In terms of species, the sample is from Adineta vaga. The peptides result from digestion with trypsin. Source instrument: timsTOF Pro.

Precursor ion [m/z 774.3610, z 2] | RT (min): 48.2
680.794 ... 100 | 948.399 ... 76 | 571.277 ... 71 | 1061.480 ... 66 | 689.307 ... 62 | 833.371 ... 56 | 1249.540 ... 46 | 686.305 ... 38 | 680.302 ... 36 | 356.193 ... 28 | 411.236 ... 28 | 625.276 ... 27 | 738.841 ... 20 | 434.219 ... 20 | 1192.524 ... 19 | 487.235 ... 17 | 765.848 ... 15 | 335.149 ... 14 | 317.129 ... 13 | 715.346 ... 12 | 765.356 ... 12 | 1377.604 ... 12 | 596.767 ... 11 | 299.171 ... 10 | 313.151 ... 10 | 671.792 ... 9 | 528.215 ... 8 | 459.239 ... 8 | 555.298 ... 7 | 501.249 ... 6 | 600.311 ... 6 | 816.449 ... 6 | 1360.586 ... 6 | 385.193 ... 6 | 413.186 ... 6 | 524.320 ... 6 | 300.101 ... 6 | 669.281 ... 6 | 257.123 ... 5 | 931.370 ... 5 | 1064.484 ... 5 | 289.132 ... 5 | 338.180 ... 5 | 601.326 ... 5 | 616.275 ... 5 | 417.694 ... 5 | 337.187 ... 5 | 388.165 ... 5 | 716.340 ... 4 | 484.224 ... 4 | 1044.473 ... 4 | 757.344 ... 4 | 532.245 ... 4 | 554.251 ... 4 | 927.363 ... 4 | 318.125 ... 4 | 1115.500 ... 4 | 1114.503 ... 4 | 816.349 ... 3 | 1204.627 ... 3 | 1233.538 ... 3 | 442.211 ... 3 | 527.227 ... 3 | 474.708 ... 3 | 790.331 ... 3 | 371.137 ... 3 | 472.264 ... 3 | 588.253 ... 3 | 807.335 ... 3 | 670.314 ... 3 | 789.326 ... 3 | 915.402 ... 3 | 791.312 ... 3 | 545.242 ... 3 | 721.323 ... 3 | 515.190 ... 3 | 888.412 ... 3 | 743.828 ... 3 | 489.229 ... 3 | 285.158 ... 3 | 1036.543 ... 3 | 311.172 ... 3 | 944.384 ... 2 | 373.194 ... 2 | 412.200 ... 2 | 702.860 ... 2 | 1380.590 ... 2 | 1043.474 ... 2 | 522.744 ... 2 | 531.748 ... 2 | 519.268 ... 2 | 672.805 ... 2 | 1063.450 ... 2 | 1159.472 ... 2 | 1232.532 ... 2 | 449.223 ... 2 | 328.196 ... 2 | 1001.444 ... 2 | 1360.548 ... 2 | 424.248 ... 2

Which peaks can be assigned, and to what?
mz,ion
680.79,y11-NH3 2+
948.40,y7
571.28,y4
1061.48,y8
689.31,y11 2+
833.37,y6
1249.54,y10
686.31,y5
680.30,y11-H2O 2+
356.19,b4
625.28,y10 2+
738.84,y12 2+
434.22,y3
1192.52,y9
487.24,b5
765.85,prec-NH3 2+
335.15,y2
317.13,int QGM
715.35,b7
765.36,prec-H2O 2+
1377.60,y11
596.77,y9 2+
299.17,b3
459.24,a5
600.31,b6
1360.59,y11-NH3
669.28,y5-NH3
931.37,y7-NH3
338.18,b4-H2O
616.28,y10-H2O 2+
554.25,y4-NH3
318.13,y2-NH3
1115.50,b10 13C
1114.50,b10
816.35,y6-NH3
474.71,y7 2+
588.25,y9-NH3 2+
515.19,int DFDH
285.16,int VQG
1043.47,y8-H2O
1232.53,y10-NH3
328.20,a4

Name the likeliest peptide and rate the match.
#1 AVQGMLDFDHVC[Carbamidomethyl]R, confident, 99%